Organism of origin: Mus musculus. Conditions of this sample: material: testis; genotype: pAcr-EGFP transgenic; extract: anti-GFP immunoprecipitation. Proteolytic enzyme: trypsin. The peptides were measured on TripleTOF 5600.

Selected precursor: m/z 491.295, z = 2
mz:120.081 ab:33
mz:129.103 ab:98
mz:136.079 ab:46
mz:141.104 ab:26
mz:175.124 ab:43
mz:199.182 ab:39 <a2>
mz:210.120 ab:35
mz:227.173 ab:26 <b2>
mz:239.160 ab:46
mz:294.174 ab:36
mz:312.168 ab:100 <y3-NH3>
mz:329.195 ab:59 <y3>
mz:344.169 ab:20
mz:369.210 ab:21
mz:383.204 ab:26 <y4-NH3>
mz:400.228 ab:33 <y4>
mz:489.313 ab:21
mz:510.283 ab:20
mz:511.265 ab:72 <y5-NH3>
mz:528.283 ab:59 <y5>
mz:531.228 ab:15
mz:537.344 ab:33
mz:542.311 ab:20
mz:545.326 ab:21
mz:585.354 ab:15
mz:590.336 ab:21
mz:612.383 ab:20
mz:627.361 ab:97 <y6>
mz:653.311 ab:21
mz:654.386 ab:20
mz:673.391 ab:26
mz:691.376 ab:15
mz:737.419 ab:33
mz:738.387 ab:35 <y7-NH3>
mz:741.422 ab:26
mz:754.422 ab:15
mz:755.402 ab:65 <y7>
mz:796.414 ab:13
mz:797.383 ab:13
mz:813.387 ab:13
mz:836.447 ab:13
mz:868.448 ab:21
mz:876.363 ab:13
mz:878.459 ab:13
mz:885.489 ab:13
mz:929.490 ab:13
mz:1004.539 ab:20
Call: LLQVQAPGR
Match probability: 0.99
Molecular formula: C43H76N14O12; Calculated monoisotopic mass: 980.5767 Da; Intensity explained: 41%; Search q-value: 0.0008; Source protein: Dynein regulatory complex protein 10 (Iqcd, Q9D3V1); Protein positions: 165-173; Observed mass: 980.575 Da; Order not shown by the fragments: P7-R9